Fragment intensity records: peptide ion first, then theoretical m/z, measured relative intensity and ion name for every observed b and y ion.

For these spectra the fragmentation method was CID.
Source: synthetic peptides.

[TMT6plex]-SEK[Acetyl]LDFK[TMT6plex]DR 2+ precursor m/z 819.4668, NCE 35
317.202:30 <b1>
397.740:30 <y4++>
446.245:100 <b2>
596.848:110 <y7++>
616.350:120 <b3>
647.404:30 <y3>
661.369:20 <y8++>
674.897:60 <b7++>
729.434:90 <b4>
732.411:789 <b8++>
794.472:869 <y4>
844.461:999 <b5>
909.499:80 <y5>
991.530:20 <b6>
1022.583:60 <y6>
1192.689:80 <y7>
1321.731:30 <y8>
1348.788:30 <b7>
1463.815:440 <b8>

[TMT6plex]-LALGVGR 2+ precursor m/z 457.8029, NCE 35
175.119:320 <y1>
232.140:50 <y2>
331.209:40 <y3>
343.254:519 <b1>
388.230:260 <y4>
414.291:460 <b2>
501.314:280 <y5>
527.375:420 <b3>
572.352:989 <y6>
584.397:919 <b4>
683.465:999 <b5>
740.487:709 <b6>

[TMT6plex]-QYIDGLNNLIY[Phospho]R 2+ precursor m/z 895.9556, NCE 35
358.229:110 <b1>
418.149:40 <y2>
493.247:30 <y7++>
521.292:120 <b2>
521.758:20 <y8++>
531.233:40 <y3>
579.271:10 <y9++>
634.376:110 <b3>
635.813:30 <y10++>
644.317:50 <y4>
717.345:20 <y11++>
749.403:999 <b4>
758.360:70 <y5>
806.425:110 <b5>
872.403:170 <y6>
919.509:70 <b6>
985.487:50 <y7>
1033.552:70 <b7>
1042.508:919 <y8>
1147.594:80 <b8>
1157.535:110 <y9>
1260.679:50 <b9>
1270.619:60 <y10>
1373.763:70 <b10>
1433.682:100 <y11>
1616.792:60 <b11>

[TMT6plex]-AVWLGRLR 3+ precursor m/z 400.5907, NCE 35
175.119:375 <y1>
222.656:28 <y3++>
251.166:97 <y4++>
288.203:208 <y2>
301.207:721 <b1>
307.708:111 <y5++>
444.304:42 <y3>
450.282:194 <y7++>
456.784:930 <b6++>
501.326:278 <y4>
513.327:513 <b7++>
586.355:999 <b3>
614.410:83 <y5>
699.439:69 <b4>
756.461:42 <b5>
800.489:14 <y6>

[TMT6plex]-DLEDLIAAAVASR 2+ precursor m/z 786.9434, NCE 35
345.197:212 <b1>
432.257:61 <y4>
458.281:121 <b2>
503.294:61 <y5>
558.306:61 <y11++>
574.331:91 <y6>
587.324:242 <b3>
614.848:61 <y12++>
645.368:272 <y7>
702.351:999 <b4>
758.452:303 <y8>
815.435:454 <b5>
871.536:818 <y9>
928.519:272 <b6>
986.563:303 <y10>
999.556:151 <b7>
1070.593:151 <b8>
1115.605:182 <y11>
1141.630:121 <b9>
1228.690:242 <y12>
1240.699:91 <b10>
1311.736:30 <b11>

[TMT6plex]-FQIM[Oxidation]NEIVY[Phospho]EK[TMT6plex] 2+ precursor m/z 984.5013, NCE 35
376.276:719 <y1>
377.239:519 <b1>
505.318:999 <y2>
545.275:10 <y6++>
618.381:809 <b3>
732.356:20 <y9++>
748.348:849 <y3>
765.417:280 <b4>
847.416:789 <y4>
879.460:310 <b5>
960.500:859 <y5>
1008.502:579 <b6>
1089.543:120 <y6>
1121.586:430 <b7>
1203.586:509 <y7>
1220.655:529 <b8>
1350.621:370 <y8>
1463.705:330 <y9>
1591.764:60 <y10>
1592.727:390 <b10>

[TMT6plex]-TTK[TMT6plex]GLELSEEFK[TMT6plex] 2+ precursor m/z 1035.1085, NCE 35
331.218:51 <b1>
376.276:506 <y1>
432.266:13 <b2>
523.344:696 <y2>
544.839:51 <b6++>
652.387:531 <y3>
709.419:190 <b9++>
773.940:126 <b10++>
781.429:544 <y4>
789.523:367 <b3>
819.479:38 <y10++>
846.545:76 <b4>
847.474:354 <b11++>
868.461:519 <y5>
870.003:544 <y11++>
959.629:341 <b5>
981.545:936 <y6>
1088.672:619 <b6>
1110.588:228 <y7>
1201.756:607 <b7>
1223.672:38 <y8>
1280.694:658 <y9>
1288.788:38 <b8>
1417.830:519 <b9>
1546.873:999 <b10>
1637.951:240 <y10>
1693.941:392 <b11>
1738.999:228 <y11>

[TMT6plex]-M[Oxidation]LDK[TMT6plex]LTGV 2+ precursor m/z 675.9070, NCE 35
377.206:90 <b1>
431.266:20 <y6++>
481.791:110 <b4++>
487.808:30 <y7++>
490.290:40 <b2>
538.333:220 <b5++>
588.857:490 <b6++>
605.317:579 <b3>
617.367:250 <b7++>
746.497:999 <y5>
861.524:120 <y6>
974.608:190 <y7>
1075.659:20 <b5>
1176.706:10 <b6>

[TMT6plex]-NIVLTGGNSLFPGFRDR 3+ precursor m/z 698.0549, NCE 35
290.146:20 <y2>
344.213:100 <b1>
374.198:130 <y6++>
447.733:90 <y7++>
457.297:120 <b2>
504.275:30 <y8++>
547.791:50 <y9++>
556.366:200 <b3>
593.315:10 <y4>
604.812:20 <y10++>
633.323:60 <y11++>
650.337:20 <y5>
661.834:60 <y12++>
669.450:230 <b4>
712.357:60 <y13++>
747.390:160 <y6>
768.900:100 <y14++>
770.497:120 <b5>
818.434:190 <y15++>
827.519:40 <b6>
874.976:160 <y16++>
884.540:60 <b7>
894.458:40 <y7>
902.009:40 <b15++>
959.523:999 <b16++>
998.583:40 <b8>
1085.615:60 <b9>
1198.699:50 <b10>
1345.768:60 <b11>